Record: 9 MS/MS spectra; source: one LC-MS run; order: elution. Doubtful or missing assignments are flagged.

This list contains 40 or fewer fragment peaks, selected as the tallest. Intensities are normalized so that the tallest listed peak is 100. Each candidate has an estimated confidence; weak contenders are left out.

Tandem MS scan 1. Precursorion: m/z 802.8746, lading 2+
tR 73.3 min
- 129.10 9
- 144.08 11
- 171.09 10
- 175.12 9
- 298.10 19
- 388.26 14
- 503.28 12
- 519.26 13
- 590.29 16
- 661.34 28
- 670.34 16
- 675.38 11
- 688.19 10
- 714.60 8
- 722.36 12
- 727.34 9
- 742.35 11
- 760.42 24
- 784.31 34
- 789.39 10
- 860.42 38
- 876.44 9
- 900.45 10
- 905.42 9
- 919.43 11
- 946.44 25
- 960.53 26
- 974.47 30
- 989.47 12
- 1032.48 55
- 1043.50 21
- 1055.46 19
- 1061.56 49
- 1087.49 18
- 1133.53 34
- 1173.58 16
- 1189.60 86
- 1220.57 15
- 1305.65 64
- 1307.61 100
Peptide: C(+57.02)HDETSLSGLDLGAK at M+2, probability 0.80
Fragment ions: y(4) = 388.26, y(5) = 503.28, y(8) = 760.42, y(10) = 960.53, y(11) = 1061.56, y(13) = 1305.65, b(2) = 298.10, y(1)-H2O = 129.10, y(12)-NH3 = 1173.58

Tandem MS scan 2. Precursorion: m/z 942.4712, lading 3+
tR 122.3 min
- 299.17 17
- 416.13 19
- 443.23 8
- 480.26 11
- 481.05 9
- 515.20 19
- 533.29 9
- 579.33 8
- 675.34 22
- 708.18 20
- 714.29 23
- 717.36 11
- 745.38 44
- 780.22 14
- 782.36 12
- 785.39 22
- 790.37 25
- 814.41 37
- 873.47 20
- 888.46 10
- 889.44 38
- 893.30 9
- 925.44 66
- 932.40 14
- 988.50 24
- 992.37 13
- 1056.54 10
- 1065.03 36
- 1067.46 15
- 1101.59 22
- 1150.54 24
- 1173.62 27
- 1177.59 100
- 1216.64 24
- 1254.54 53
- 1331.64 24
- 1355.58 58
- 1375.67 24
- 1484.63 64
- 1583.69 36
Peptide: ADAGGVPQGALEADQLDTLEKPDAVSEK at M+1, probability 0.60
Fragment ions: y(5) = 533.29, y(7) = 745.38, y(8) = 873.47, y(11) = 1216.64, y(20)(2+) = 1065.03, y(22)(2+) = 1177.59

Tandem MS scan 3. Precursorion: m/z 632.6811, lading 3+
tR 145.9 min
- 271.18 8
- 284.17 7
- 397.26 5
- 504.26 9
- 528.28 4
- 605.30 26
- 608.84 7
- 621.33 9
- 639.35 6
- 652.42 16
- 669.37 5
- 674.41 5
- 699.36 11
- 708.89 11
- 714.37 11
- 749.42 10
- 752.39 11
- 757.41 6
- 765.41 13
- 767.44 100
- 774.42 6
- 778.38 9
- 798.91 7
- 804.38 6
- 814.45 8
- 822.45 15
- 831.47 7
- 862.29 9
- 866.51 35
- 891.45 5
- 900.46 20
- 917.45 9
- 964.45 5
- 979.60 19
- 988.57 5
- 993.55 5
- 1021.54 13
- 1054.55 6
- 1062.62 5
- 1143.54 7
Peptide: AGGLLEQTM(+15.99)LVN(+0.98)GVVLHK, probability 0.90
Modifications: oxidation on M9 and deamidation on N12
Fragment ions: y(2) = 284.17, y(3) = 397.26, y(6) = 652.42, y(7) = 767.44, y(8) = 866.51, y(9) = 979.60, b(7) = 669.37, b(9) = 917.45, b(8)-H2O = 752.39

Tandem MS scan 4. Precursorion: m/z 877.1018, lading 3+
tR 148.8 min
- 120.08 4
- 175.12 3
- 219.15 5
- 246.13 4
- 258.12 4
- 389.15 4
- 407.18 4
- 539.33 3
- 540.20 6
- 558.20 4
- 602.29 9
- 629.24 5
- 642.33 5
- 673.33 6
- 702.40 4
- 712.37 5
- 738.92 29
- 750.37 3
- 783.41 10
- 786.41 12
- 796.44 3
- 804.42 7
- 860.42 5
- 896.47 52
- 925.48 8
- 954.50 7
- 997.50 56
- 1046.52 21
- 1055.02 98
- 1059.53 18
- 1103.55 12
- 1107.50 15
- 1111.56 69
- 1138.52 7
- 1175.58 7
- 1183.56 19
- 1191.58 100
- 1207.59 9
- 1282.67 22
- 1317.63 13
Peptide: FVC(+57.02)LDSDGEEPREVIVAGITHER at M+1, probability 0.90
Modifications: carbamidomethylation on C3
Fragment ions: y(1) = 175.12, y(6) = 712.37, y(7) = 783.41, y(13)(2+) = 738.92, y(16)(2+) = 896.47, y(18)(2+) = 997.50, y(19)(2+) = 1055.02, y(20)(2+) = 1111.56, y(21)(2+) = 1191.58, b(3) = 407.18, y(19)-NH3(2+) = 1046.52, a(2) = 219.15, internal-C(+57.02)LD = 389.15, imm(F) = 120.08

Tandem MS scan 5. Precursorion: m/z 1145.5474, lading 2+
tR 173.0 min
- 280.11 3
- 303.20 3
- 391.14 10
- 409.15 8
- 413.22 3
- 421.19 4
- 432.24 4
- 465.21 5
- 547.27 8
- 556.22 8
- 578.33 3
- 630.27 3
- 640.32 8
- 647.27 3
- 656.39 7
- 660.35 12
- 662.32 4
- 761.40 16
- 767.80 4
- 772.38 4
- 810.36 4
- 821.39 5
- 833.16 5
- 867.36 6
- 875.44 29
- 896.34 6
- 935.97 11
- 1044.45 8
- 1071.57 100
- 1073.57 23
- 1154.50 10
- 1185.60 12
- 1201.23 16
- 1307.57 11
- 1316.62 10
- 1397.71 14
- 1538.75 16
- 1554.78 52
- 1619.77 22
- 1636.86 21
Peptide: FTC(+57.02)FLGTM(+15.99)QNPVNTLDEGVK at M+3, probability 0.75; FTC(+57.02)FLGTM(+15.99)Q(+0.98)NPVNTLDEGVK at M+2, probability 0.15
Fragment ions under the best match: y(3) = 303.20, y(4) = 432.24, y(5) = 547.27, y(6) = 660.35, y(7) = 761.40, y(8) = 875.44, y(10) = 1071.57, y(11) = 1185.60, b(3) = 409.15, b(4) = 556.22, y(14)-H2O(2+) = 772.38, y(15)-CH4SO = 1554.78, b(3)-H2O = 391.14, internal-C(+57.02)FL = 421.19, internal-PVNTLD = 640.32

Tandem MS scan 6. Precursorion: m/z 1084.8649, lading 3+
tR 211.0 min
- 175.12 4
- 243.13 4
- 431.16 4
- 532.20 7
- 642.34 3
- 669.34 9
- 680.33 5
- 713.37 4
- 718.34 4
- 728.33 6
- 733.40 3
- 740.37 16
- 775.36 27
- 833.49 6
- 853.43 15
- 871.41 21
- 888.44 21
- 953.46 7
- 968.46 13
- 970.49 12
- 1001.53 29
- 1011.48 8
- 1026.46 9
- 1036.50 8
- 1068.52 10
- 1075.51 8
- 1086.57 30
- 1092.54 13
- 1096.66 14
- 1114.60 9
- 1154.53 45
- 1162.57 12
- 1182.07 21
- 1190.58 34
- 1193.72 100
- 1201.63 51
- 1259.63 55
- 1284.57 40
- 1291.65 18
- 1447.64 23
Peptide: VTSLMHAMPIVTN(+0.98)EEEEHSLLLGGEVEER at M+2, probability 0.90
Modifications: deamidation on N13
Fragment ions: y(1) = 175.12, y(6) = 718.34, y(7) = 775.36, y(8) = 888.44, y(9) = 1001.53, y(10) = 1114.60, y(11) = 1201.63, y(21)(2+) = 1190.58, b(6) = 669.34, b(7) = 740.37, b(8) = 871.41, b(9) = 968.46, b(21)(2+) = 1182.07

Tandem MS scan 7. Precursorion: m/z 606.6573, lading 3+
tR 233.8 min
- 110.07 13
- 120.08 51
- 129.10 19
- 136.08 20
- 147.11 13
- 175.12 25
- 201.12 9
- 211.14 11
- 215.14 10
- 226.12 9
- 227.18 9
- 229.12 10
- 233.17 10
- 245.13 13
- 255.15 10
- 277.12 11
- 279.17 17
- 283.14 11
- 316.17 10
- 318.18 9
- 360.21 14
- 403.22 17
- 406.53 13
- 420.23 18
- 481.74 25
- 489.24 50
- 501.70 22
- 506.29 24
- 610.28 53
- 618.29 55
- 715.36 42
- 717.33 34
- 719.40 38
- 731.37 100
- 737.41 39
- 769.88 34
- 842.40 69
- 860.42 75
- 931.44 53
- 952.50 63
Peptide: IILGDINFAEIEEANR at M+1, probability 0.98
Modifications: none
Fragment ions: y(1) = 175.12, y(3) = 360.21, y(4) = 489.24, y(4)(2+) = 245.13, y(5) = 618.29, y(6) = 731.37, y(7) = 860.42, y(8) = 931.44, b(2) = 227.18, y(7)-H2O = 842.40, internal-DI-CO = 201.12, internal-DI = 229.12, imm(F) = 120.08

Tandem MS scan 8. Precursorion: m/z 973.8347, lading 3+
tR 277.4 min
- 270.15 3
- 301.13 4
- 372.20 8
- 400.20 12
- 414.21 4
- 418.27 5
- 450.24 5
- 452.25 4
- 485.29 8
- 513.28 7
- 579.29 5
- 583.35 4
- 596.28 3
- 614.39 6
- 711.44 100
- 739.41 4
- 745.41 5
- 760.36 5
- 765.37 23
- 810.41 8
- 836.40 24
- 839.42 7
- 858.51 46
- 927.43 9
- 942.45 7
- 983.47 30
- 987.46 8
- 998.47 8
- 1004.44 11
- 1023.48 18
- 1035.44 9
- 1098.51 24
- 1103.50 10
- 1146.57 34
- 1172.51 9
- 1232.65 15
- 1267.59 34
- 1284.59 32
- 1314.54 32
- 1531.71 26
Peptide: GWGVIPQPATSVESSGMSSSLFPPVSALK at M+3, probability 0.80; GWGVIPQ(+0.98)PATSVESSGMSSSLFPPVSALK at M+2, probability 0.10
Fragment ions under the best match: y(4) = 418.27, y(6) = 614.39, y(7) = 711.44, y(8) = 858.51, b(3) = 301.13, b(4) = 400.20, b(5) = 513.28, a(4) = 372.20, a(5) = 485.29, internal-PAT = 270.15, internal-PPVSA = 452.25

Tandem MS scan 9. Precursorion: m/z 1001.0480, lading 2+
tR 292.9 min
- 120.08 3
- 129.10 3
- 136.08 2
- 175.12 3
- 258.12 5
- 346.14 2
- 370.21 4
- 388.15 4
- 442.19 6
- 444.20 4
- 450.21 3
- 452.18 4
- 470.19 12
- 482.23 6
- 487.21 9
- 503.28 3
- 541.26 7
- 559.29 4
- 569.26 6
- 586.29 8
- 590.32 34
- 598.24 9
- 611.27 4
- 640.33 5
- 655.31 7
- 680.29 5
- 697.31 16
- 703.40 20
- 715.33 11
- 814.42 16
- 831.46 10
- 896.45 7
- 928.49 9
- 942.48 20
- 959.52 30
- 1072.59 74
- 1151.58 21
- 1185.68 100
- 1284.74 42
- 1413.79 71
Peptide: VSEGNVEVILQQISQEVK at M+2, probability 0.99
Modifications: none
Fragment ions: y(4) = 503.28, y(5) = 590.32, y(6) = 703.40, y(7) = 831.46, y(8) = 959.52, y(9) = 1072.59, y(10) = 1185.68, y(11) = 1284.74, y(12) = 1413.79, b(5) = 487.21, b(6) = 586.29, b(7) = 715.33, y(1)-H2O = 129.10, y(7)-NH3 = 814.42, y(8)-NH3 = 942.48, b(5)-NH3 = 470.19, b(6)-NH3 = 569.26, b(7)-H2O = 697.31, internal-LQQ = 370.21, internal-SEGN = 388.15

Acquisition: The study covers Homo sapiens and Toxoplasma gondii RH. The sample: strain: RH AP2XII-1 mAID / AP2XI-2 mAID; material: infected human foreskin fibroblast cells; genotype: AP2XII-1 and AP2XI-2 conditional double knockdown (auxin-inducible degron); treatment: indole-3-acetic acid (AP2 depletion); time: 48 h; medium: DMEM with 10% fetal bovine serum. The proteins underwent trypsin digestion. Measurements were performed with Q Exactive HF as the instrument.